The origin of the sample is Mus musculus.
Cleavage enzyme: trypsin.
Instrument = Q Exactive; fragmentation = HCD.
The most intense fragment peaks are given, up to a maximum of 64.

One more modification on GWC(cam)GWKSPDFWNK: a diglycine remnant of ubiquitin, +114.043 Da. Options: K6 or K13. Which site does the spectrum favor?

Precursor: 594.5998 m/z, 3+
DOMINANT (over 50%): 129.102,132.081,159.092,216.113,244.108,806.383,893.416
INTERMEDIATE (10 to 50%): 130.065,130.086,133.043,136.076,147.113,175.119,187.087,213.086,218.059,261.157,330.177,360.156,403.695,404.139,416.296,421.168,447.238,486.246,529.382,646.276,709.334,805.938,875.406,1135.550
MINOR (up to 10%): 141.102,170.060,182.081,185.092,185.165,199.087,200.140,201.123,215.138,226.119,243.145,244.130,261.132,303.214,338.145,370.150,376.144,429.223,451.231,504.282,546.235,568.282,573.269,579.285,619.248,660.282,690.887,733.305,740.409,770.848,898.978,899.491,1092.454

The site of modification is K6; the peptide is GWC(cam)GWK(gg)SPDFWNK. Judged by y(3) at 447.238, y(6) at 806.383 and y(7) at 893.416, the fit is to K6 and not to K13.

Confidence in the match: 99%
Annotated peaks: a(2) = 216.113, y(6) = 806.383, b(2) = 244.108, imm. W = 159.092, y(7) = 893.416, y(1)-H2O = 129.102, imm. C(cam) = 133.043, y(2) = 261.157, b(3) = 404.139, y(3) = 447.238, y(5) = 709.334, y(6)++ = 403.695, internal-C(cam)G = 218.059, internal-GWK(gg) = 486.246, y(1) = 147.113, y(8) = 1135.550, internal-C(cam)GWK(gg) = 646.276, internal-K(gg)S = 330.177, internal-PDF = 360.156, y(1)-NH3 = 130.086, y(7)-H2O = 875.406, internal-PD = 213.086, y(8)++ = 568.282, y(2)-NH3 = 244.130, internal-SP = 185.092, a(3) = 376.144, y(2)-H2O = 243.145, internal-PDFW = 546.235, internal-PDFWN = 660.282, y(3)-H2O = 429.223